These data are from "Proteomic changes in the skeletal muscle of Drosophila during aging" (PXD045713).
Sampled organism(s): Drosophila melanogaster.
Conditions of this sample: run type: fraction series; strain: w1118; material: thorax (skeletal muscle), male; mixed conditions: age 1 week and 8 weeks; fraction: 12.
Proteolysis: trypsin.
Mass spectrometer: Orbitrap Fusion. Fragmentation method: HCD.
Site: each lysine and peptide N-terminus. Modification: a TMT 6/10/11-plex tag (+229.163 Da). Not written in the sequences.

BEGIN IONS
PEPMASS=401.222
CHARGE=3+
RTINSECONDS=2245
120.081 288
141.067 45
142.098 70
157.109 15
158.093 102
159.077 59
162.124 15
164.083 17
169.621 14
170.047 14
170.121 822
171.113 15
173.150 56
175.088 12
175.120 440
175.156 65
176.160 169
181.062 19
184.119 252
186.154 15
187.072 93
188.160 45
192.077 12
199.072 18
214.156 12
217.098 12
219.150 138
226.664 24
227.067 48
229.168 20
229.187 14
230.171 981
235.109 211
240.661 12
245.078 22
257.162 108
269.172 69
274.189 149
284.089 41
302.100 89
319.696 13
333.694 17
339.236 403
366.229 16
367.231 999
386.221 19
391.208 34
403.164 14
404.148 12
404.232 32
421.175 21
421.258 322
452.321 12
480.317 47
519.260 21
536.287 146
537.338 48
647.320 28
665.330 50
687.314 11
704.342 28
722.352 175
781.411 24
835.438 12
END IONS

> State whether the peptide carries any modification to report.
Nope.

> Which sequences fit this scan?
HLGEDFVR
Confidence: firm, 99%

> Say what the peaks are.
175.12 = y1+, 274.19 = y2+, 421.26 = y3+, 536.29 = y4+, 665.33 = y5+, 722.35 = y6+, 835.44 = y7+, 367.23 = b1+, 184.12 = b1++, 480.32 = b2+, 240.66 = b2++, 537.34 = b3+, 269.17 = b3++, 333.69 = b4++, 781.41 = b5+, 391.21 = b5++, 157.11 = y1-H2O+, 158.09 = y1-NH3+, 257.16 = y2-NH3+, 404.23 = y3-NH3+, 519.26 = y4-NH3+, 647.32 = y5-H2O+, 704.34 = y6-H2O+, 339.24 = a1+, 452.32 = a2+, 159.08 = internal GE-CO, 171.11 = internal LG, 187.07 = internal GE, 227.07 = internal ED-H2O, 245.08 = internal ED, 284.09 = internal GED-H2O, 302.10 = internal GED, 120.08 = F immonium, 230.17 = whole tag

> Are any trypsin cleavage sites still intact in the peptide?
There are none.

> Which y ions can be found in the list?
y1, y2, y3, y4, y5, y6 and y7.

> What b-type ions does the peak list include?
b1, b2, b3, b4 and b5.

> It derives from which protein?
FI04487p (Kyat, Q8SXC2), residues 422 to 429.